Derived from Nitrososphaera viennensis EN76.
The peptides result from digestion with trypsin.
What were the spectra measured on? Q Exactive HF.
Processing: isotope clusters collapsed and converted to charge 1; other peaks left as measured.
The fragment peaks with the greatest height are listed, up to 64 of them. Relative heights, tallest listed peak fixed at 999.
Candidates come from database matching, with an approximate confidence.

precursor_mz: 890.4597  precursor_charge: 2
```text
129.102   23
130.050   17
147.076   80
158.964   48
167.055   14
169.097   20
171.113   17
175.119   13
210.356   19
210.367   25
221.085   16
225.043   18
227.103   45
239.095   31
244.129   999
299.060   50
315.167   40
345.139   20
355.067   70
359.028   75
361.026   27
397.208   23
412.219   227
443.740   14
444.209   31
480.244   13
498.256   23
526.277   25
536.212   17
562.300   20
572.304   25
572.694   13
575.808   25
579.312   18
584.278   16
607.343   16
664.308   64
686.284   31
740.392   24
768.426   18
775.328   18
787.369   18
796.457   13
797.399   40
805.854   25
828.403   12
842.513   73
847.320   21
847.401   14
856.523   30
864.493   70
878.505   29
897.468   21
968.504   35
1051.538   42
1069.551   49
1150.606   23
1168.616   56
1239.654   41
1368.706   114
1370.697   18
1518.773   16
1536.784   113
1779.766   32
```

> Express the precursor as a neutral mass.
1778.905 Da, from (m/z − 1.00728) × 2.

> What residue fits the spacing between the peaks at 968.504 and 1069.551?
A difference of 101.047 is observed; it matches threonine (T), residue mass 101.048.

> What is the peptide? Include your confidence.
1) AVSDAKPVEATVAEPAPQ - 99%

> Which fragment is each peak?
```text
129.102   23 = ?
130.050   17 = y1-17
147.076   80 = y1
158.964   48 = ?
167.055   14 = ?
169.097   20 = int PA
171.113   17 = b2
175.119   13 = ?
210.356   19 = ?
210.367   25 = ?
221.085   16 = ?
225.043   18 = ?
227.103   45 = y2-17
239.095   31 = ?
244.129   999 = y2
299.060   50 = ?
315.167   40 = y3
345.139   20 = ?
355.067   70 = ?
359.028   75 = ?
361.026   27 = ?
397.208   23 = int PVEA
412.219   227 = y4
443.740   14 = ?
444.209   31 = b5
480.244   13 = ?
498.256   23 = int PVEAT
526.277   25 = b11-18^2
536.212   17 = ?
562.300   20 = ?
572.304   25 = b6
572.694   13 = ?
575.808   25 = b12-18^2
579.312   18 = ?
584.278   16 = ?
607.343   16 = ?
664.308   64 = ?
686.284   31 = ?
740.392   24 = ?
768.426   18 = b8
775.328   18 = ?
787.369   18 = ?
796.457   13 = ?
797.399   40 = ?
805.854   25 = ?
828.403   12 = ?
842.513   73 = ?
847.320   21 = ?
847.401   14 = ?
856.523   30 = ?
864.493   70 = ?
878.505   29 = ?
897.468   21 = b9
968.504   35 = b10
1051.538   42 = b11-18
1069.551   49 = b11
1150.606   23 = b12-18
1168.616   56 = b12
1239.654   41 = b13
1368.706   114 = b14
1370.697   18 = ?
1518.773   16 = b16-18
1536.784   113 = b16
1779.766   32 = ?
```

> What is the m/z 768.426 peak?
The ion observed at m/z 768.426 is b8. It represents the first 8 residues (AVSDAKPV), charge 1+.